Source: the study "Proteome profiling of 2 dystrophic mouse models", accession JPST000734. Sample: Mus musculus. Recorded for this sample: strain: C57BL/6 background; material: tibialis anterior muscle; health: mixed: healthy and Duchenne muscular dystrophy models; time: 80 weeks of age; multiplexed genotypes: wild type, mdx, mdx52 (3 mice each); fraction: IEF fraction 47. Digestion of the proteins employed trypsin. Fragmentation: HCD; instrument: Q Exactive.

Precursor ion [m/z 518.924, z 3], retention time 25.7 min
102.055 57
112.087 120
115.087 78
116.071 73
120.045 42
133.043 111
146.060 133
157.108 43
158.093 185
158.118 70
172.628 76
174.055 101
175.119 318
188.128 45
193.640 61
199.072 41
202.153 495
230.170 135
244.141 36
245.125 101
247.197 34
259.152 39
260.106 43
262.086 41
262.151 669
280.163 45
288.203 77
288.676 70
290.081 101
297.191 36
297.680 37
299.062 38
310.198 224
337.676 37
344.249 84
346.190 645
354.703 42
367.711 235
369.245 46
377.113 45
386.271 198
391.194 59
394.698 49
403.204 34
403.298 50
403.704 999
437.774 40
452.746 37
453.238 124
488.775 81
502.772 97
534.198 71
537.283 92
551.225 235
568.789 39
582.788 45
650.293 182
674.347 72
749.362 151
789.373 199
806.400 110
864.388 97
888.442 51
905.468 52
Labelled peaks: b4++ 403.704 | y2 262.151 | b3++ 346.190 | y1 175.119 | y4 551.225 | b4-NH3 789.373 | b1 386.271 | y1-NH3 158.093 | y5 650.293 | y6 749.362 | cleaved tag 230.170 | b5++ 453.238 | immonium R-NH3 112.087 | immonium C(cam) 133.043 | b4 806.400 | y2-NH3 245.125 | internal C(+57.02)E 290.081 | b6++ 502.772 | y7 864.388 | b3-NH3 674.347 | y4-NH3 534.198 | b2++ 288.676 | b1++ 193.640 | y3 391.194 | immonium E 102.055 | b5 905.468 | b5-NH3 888.442 | b4-H2O++ 394.698 | b2-NH3++ 280.163 | b7++ 582.788 | internal C(+57.02)ES 377.113 | y1-H2O 157.108 | internal VC(+57.02) 260.106 | internal C(+57.02)E-CO 262.086 | b3-NH3++ 337.676 | y2-H2O 244.141
Possible peptides:
#1 (+229.16)-RW(+3.99)DDVVC(+57.02)ESR 0.90
Mods: a TMT 6/10/11-plex tag on the N-terminus, oxidation to kynurenine on W2 and carbamidomethylation on C7
Chemical formula: C61[13C]4H104N19[15N]O22S
Monoisotopic mass: 1553.7459 Da
Intensity explained: 70%
Source protein: Laminin subunit beta-2 (Lamb2, Q61292)
Position in protein: 199-208
Observed mass: 1553.750 Da
Residues the ladder does not order: none